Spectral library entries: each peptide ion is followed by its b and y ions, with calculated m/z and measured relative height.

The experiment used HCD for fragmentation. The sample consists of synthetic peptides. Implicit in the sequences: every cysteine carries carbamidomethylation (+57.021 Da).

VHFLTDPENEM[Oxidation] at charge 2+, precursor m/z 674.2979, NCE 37
166.053:54 [y1]
237.135:100 [b2]
295.096:7 [y2]
384.203:100 [b3]
409.139:7 [y3]
497.287:17 [b4]
598.335:6 [b5]
635.234:8 [y5]
713.362:39 [b6]
810.414:2 [b7]
939.457:6 [b8]
1053.500:2 [b9]

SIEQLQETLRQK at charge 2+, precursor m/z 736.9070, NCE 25
147.113:9 [y1]
201.123:25 [b2]
275.171:10 [y2]
330.166:15 [b3]
431.272:22 [y3]
451.756:1 [y7++]
458.225:29 [b4]
508.298:5 [y8++]
544.357:11 [y4]
571.309:18 [b5]
572.328:41 [y9++]
599.825:7 [b10++]
636.849:100 [y10++]
645.404:31 [y5]
663.854:4 [b11++]
693.391:5 [y11++]
699.367:9 [b6]
774.447:36 [y6]
828.410:8 [b7]
902.505:63 [y7]
929.457:2 [b8]
1015.589:37 [y8]
1143.648:16 [y9]
1198.643:18 [b10]
1272.691:18 [y10]
1326.701:10 [b11]

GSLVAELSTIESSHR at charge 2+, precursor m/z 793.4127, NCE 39
145.061:6 [b2]
175.119:88 [y1]
258.145:32 [b3]
312.178:6 [y2]
357.213:12 [b4]
399.210:9 [y3]
486.242:47 [y4]
615.284:24 [y5]
728.369:24 [y6]
829.416:53 [y7]
916.448:100 [y8]
1029.532:61 [y9]
1158.575:33 [y10]
1229.612:74 [y11]
1328.680:12 [y12]

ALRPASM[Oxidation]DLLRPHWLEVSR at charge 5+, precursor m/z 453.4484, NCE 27
171.118:7 [b3++]
175.119:7 [y1]
185.128:10 [b2]
219.645:1 [b4++]
255.163:4 [b5++]
262.151:12 [y2]
298.679:2 [b6++]
302.177:3 [y5++]
341.230:18 [b3]
361.219:29 [y3]
395.216:12 [y6++]
414.233:2 [b11+++]
429.711:2 [b8++]
431.579:2 [y10+++]
438.282:2 [b4]
469.274:15 [y11+++]
486.253:2 [b9++]
490.262:100 [y4]
492.270:12 [b13+++]
507.616:13 [y12+++]
509.319:13 [b5]
512.272:3 [y8++]
554.296:4 [b14+++]
556.628:16 [y13+++]
585.638:17 [y14+++]
590.323:11 [y9++]
596.352:5 [b6]
603.346:71 [y5]
609.317:7 [y15+++]
620.845:5 [b11++]
635.005:1 [b16+++]
641.668:15 [y16+++]
646.865:50 [y10++]
669.372:5 [b12++]
731.397:2 [y18+++]
737.901:17 [b13++]
760.920:28 [y12++]
789.425:11 [y6]
834.438:3 [y13++]
858.414:3 [b8]
877.954:2 [y14++]

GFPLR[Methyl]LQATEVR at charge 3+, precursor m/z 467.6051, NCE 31
175.119:4 [y1]
205.097:4 [b2]
274.187:15 [y2]
403.230:3 [y3]
493.791:7 [y8++]
504.278:4 [y4]
550.333:23 [y9++]
575.315:7 [y5]
598.859:100 [y10++]
703.373:2 [y6]
816.457:2 [y7]
826.493:1 [b7]

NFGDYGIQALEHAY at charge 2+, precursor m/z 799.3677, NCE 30
182.081:5 [y1]
262.119:100 [b2]
319.140:27 [b3]
390.177:70 [y3]
434.167:54 [b4]
519.220:39 [y4]
582.788:6 [y10++]
632.304:40 [y5]
654.252:9 [b6]
703.341:52 [y6]
767.336:7 [b7]
831.400:57 [y7]
944.484:29 [y8]
1001.505:96 [y9]
1164.568:56 [y10]
1279.595:26 [y11]
1336.617:96 [y12]

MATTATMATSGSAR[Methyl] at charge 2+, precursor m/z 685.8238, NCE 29
189.135:3 [y1]
203.085:18 [b2]
304.133:13 [b3]
404.225:9 [y4]
405.180:3 [b4]
448.219:3 [y9++]
476.217:7 [b5]
491.257:19 [y5]
577.265:3 [b6]
592.305:46 [y6]
663.342:73 [y7]
794.383:52 [y8]
895.430:100 [y9]
966.467:42 [y10]
1067.515:28 [y11]
1168.563:20 [y12]
1239.600:3 [y13]